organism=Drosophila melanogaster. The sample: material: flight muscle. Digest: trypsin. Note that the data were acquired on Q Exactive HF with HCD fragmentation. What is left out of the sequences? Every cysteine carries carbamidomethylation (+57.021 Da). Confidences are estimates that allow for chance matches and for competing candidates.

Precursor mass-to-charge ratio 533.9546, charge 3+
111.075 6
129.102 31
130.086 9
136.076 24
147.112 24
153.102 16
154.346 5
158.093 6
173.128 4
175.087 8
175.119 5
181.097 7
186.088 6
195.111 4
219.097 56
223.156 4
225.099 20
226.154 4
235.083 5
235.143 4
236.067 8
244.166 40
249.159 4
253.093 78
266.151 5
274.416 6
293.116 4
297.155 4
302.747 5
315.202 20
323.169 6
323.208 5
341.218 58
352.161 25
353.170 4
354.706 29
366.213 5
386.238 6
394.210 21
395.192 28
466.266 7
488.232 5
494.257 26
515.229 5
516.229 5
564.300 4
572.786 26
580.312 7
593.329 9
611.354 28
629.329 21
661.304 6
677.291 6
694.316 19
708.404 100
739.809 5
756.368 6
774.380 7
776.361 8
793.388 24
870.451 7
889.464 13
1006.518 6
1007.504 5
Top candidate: NANPPAEVVPPQAPAK
Confidence: 90%
Not ruled out: NANPPAEVVPPQAAPK (10%)
PTMs: none; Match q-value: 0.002; Neutral mass: 1598.842 Da; Stretches of unproven order: N1-A2, N3-E7, P11-Q12, P14-A15
Peak assignments (top candidate):
m/z 129.102: y1-H2O
m/z 130.086: y1-NH3
m/z 147.112: y1
m/z 158.093: a2
m/z 186.088: b2
m/z 266.151: int PPA
m/z 297.155: int PQA
m/z 315.202: y3
m/z 323.169: int PPQ
m/z 354.706: y7(2+)
m/z 386.238: y4
m/z 394.210: int PPQA
m/z 395.192: int PPAE
m/z 494.257: int PPAEV
m/z 593.329: y12-H2O(2+)
m/z 611.354: y6
m/z 677.291: b7-NH3
m/z 694.316: b7
m/z 708.404: y7
m/z 776.361: b8-NH3
m/z 793.388: b8
Further peaks fit a co-eluting peptide: DHVYLQLHHLPPK, charge 3, m/z 532.96; its peaks: y2 244.166, b2 253.093, y3 341.218, b3 352.161, b4 515.229, b6 756.368, b8 1006.518